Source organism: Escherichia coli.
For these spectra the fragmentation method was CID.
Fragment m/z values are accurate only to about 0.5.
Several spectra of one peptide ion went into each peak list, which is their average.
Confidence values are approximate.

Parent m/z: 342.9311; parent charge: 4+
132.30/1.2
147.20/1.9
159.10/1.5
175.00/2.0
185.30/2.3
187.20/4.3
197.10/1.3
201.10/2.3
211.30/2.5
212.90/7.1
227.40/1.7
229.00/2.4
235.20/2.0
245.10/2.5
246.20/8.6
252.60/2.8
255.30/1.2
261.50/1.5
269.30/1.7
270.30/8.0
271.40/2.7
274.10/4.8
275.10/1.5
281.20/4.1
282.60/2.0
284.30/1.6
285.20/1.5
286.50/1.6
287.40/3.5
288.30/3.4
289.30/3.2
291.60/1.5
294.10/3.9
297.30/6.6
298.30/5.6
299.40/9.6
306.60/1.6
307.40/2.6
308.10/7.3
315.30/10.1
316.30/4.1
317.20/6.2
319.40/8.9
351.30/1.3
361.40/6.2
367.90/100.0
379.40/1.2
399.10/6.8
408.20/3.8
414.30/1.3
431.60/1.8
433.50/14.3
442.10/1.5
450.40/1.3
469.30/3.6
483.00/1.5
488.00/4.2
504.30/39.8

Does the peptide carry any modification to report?
No reportable modification.

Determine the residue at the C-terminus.
It is lysine (K).

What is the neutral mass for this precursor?
1367.695 Da, the result of (m/z minus 1.00728) times 4.

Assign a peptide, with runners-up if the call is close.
{"MRHPLVMGNWK": "probable, 90%"}

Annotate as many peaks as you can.
315.30,y(2)-H2O
367.90,y(6)++ or b(6)++
433.50,b(7)++
504.30,y(4)

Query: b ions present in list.
b7.

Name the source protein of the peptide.
Triosephosphate isomerase (tpiA, P0A858), residues 1 to 11.

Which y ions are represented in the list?
y4.